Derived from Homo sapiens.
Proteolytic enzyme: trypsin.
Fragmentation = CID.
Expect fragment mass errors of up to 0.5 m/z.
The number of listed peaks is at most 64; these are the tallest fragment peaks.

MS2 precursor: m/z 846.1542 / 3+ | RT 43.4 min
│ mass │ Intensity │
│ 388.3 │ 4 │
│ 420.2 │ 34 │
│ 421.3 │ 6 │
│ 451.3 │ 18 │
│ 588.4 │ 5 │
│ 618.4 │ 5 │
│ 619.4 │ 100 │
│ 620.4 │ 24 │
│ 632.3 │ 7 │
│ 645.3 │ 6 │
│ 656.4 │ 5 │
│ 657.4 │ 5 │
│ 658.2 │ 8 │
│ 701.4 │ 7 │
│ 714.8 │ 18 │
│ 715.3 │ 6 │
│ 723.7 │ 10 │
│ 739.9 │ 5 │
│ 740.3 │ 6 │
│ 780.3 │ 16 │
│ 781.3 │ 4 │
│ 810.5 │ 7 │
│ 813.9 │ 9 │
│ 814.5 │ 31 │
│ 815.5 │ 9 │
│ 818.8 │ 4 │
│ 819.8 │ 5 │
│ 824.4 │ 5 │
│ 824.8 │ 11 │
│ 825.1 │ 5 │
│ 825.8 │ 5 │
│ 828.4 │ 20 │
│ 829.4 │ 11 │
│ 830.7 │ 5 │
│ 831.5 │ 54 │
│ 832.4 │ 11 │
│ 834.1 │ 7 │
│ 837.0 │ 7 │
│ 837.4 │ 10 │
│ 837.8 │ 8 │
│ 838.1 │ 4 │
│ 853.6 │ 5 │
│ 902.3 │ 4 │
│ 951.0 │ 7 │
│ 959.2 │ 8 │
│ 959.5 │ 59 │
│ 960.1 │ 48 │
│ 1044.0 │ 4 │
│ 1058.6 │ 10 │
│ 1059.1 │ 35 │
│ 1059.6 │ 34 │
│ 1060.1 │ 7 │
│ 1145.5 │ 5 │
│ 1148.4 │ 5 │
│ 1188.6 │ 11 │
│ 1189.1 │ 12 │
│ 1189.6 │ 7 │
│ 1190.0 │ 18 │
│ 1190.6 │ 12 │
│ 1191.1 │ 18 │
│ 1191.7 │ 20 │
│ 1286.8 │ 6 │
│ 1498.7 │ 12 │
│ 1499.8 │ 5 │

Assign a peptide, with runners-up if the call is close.
(+304.21)-DPALNSGVSQK(+304.21)PDPAK(+304.21), probability 99%

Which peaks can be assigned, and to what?
420.2 is b1; 421.3 is b1 iso1; 451.3 is y1; 588.4 is b3; 619.4 is y3; 620.4 is y3 iso1; 701.4 is b4; 739.9 is y8++; 831.5 is y5; 832.4 is y5 iso1; 853.6 is b11++; 959.5 is b7 or b13++; 1058.6 is b8; 1059.1 is y15++; 1145.5 is b9

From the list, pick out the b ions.
b1, b3, b4, b8, b9 and b11.